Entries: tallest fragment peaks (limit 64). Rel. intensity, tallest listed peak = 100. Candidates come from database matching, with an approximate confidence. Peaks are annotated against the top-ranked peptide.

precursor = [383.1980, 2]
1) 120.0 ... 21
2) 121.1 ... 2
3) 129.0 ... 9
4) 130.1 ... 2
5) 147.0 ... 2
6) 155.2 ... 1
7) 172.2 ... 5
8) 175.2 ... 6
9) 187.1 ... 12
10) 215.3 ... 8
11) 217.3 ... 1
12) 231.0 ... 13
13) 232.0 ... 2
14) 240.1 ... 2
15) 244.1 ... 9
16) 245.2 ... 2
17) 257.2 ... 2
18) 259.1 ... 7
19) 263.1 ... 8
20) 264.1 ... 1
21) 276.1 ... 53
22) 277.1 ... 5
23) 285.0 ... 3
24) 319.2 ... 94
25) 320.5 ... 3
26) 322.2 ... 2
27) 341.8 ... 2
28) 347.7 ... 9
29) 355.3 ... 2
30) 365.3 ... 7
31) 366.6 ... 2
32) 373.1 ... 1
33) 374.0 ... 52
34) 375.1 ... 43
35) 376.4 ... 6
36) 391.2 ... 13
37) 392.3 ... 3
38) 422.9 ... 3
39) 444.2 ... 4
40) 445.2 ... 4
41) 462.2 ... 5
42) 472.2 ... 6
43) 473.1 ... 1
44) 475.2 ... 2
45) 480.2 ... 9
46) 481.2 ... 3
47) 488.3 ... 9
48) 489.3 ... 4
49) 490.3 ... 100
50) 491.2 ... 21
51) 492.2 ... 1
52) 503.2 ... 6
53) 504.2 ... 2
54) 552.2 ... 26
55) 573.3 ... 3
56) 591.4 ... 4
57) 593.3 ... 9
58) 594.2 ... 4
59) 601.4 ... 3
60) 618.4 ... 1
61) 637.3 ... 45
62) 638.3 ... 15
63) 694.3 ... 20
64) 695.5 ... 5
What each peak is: y1 +R = 175.2, y4 +DVT = 490.3, y5 +F = 637.3, y5^2+ = 319.2, y6 +G = 694.3, y6^2+ = 347.7, b2 +AG = 129.0, b4 +FD = 391.2, b6-H2O = 573.3, a5 = 462.2, y2 or b3 = 276.1, parent-H2O^2+ = 374.0, immonium F = 120.0, b4 13C = 392.3, y4 13C = 491.2, y5 13C = 638.3, y6 13C = 695.5
Candidate peptides:
1. AGFDVTR | confident
Calculated monoisotopic mass: 764.3817 Da
Precursor error: -0.3 ppm
Bonds covered: 5 of 6
Residues whose order the peaks leave open: V5-T6

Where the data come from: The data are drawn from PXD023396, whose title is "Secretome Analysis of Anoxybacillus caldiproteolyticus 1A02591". Source organism: Thermaerobacillus caldiproteolyticus. The sample: strain: 1A02591; material: culture supernatant (secretome); medium: casein medium (0.3% casein, 0.2% yeast extract, artificial seawater, pH 7.5); time: 12 h growth at 55°C; extract: TCA/acetone precipitated proteins, trypsin digest; genome: JAEILW000000000. Enzyme: trypsin. Recorded with CID fragmentation (instrument: LTQ Orbitrap Elite). Low-resolution MS/MS; allow 0.5 m/z on fragment masses.